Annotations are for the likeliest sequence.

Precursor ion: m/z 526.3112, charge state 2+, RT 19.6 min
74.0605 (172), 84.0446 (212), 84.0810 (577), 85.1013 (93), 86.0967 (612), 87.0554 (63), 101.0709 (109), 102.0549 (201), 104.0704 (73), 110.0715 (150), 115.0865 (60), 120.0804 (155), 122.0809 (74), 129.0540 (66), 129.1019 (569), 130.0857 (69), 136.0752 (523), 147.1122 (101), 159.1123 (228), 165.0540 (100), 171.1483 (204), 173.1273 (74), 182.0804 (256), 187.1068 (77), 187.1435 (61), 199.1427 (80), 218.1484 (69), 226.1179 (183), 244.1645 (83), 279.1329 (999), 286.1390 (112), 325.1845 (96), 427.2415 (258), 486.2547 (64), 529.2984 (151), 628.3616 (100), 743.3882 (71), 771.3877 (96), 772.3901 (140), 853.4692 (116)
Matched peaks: 84.08 is imm(K-NH3); 129.10 is y1-H2O; 427.24 is y8++; 84.04 is imm(Q-NH3); 171.15 is a2; 74.06 is imm(T); 529.30 is y5; 853.47 is y8; 101.07 is imm(Q); 147.11 is y1; 628.36 is y6; 244.16 is y2; 199.14 is b2; 130.09 is y1-NH3
Top candidate: VVPQVPTSPK [secure, 99%]
Chemical formula: C48H82N12O14 | Intensity explained: 37% | Source protein: Ras-associated and pleckstrin homology domains-containing protein 1 (RAPH1, Q70E73) | Location: 1147-1156 | Precursor neutral mass: 1050.608 Da

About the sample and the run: Species of origin: Homo sapiens. The sample: material: kidney tumour tissue; clinical group: renal cell carcinoma; extract: HLA class I immunopeptides (W6/32 immunoprecipitation); fraction: 11. Protease digestion: not performed. Which instrument? Q Exactive HF.